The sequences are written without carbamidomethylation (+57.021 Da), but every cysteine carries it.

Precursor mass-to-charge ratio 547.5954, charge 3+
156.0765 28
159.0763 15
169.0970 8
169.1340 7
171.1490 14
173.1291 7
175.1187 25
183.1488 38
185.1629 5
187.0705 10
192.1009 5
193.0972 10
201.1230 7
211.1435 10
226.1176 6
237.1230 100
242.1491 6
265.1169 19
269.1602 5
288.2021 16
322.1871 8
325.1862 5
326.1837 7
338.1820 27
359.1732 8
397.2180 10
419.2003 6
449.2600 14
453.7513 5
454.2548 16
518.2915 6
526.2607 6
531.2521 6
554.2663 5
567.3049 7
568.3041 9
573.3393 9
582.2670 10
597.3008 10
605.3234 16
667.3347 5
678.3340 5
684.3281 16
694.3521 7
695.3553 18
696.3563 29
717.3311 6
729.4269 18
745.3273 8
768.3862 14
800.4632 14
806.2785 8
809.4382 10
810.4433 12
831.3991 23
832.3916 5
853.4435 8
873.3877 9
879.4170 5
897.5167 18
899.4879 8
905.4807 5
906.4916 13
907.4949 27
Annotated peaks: 175.1187 -> y(1), 288.2021 -> y(2), 518.2915 -> y(4), 605.3234 -> y(5), 768.3862 -> y(6), 419.2003 -> b(3), 582.2670 -> b(4), 745.3273 -> b(5), 873.3877 -> b(6), 879.4170 -> y(7)-NH3, 554.2663 -> a(4), 717.3311 -> a(5)
Putative IDs:
1. FRDYYQYSETIR: 90%
Molecular formula: C75H105N19O23; Monoisotopic mass: 1639.7631 Da; Error: +0.8 ppm; Matched intensity: 15%; Cleavages seen: 8 of 11; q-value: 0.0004; Species: Cupriavidus metallidurans; Precursor neutral mass: 1639.764 Da; Stretches of unproven order: F1-D3, E9-T10
Apparently also in the isolation window: TYFSAEAGLH, 2+, precursor 548.26. Ions: 156.0765 -> y(1), 265.1169 -> b(2), 269.1602 -> y(2), 326.1837 -> y(3), 397.2180 -> y(4), 526.2607 -> y(5), 597.3008 -> y(6), 684.3281 -> y(7), 831.3991 -> y(8)

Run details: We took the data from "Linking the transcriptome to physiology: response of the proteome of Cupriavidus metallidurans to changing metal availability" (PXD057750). Origin (species): Cupriavidus metallidurans CH34. Experimental condition: medium: Tris-buffered mineral salt medium with sodium gluconate. Digestion enzyme: trypsin. The instrument in this experiment was Orbitrap Exploris 480; ions were fragmented by HCD.